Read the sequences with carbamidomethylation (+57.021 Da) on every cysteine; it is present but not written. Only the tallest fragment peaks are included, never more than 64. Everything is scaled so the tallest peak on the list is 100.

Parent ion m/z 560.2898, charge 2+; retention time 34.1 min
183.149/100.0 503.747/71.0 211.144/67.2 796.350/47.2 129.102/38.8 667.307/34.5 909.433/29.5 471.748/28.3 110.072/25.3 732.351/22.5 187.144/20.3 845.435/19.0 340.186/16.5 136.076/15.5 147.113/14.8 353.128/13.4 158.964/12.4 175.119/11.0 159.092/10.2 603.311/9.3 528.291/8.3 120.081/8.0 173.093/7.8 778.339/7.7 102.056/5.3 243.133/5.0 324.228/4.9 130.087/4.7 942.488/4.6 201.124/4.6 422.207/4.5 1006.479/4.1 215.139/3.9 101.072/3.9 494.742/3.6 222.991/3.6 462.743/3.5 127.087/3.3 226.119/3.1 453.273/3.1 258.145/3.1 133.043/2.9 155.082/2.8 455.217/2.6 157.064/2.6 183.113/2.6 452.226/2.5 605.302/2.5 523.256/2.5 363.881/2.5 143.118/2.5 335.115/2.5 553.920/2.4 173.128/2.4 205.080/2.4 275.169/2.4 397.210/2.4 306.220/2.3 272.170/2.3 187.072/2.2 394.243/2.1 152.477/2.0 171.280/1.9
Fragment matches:
ion	m/z
y1	147.113
y2	275.169
y3	422.207
y4	523.256
y6	667.307
y7	796.350
y8	909.433
y8^2	455.217
y9	1006.479
y9^2	503.747
b2	211.144
b3	324.228
b4	453.273
y1-H2O	129.102
y1-NH3	130.087
y2-NH3	258.145
y6-CH4SO	603.311
y7-CH4SO	732.351
y7-H2O	778.339
y8-CH4SO	845.435
y9-CH4SO	942.488
y9-CH4SO^2	471.748
y9-H2O^2	494.742
b3-H2O	306.220
a2	183.149
precursor-CH4SO^2	528.291
internal EG	187.072
internal LE-CO	215.139
internal LE	243.133
internal PLE	340.186
internal PLEG	397.210
immonium Q	101.072
immonium E	102.056
Ranked matches: {"LPLEGSTM[Oxidation]QK": "99%"}
Modifications: oxidation on M8 | Chemical formula: C47H82N12O17S | Calculated monoisotopic mass: 1118.5642 Da | Precursor mass error: +0.8 ppm | Explained intensity: 76% | Bonds covered: 8 of 9 | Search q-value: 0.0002 | Protein: Nidogen 1 (NID1, A0ABI7YTU5) | Protein positions: 954-963 | Measured neutral mass: 1118.565 Da | Stretches of unproven order: G5-S6

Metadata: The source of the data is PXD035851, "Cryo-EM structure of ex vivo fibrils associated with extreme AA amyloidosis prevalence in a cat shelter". The sample is from Felis catus. Experimental condition: strain: domestic short hair; material: kidney; health: AA amyloidosis with renal failure; setting: animal shelter. The digestion used trypsin. Mass spectrometer Q Exactive, fragmentation HCD.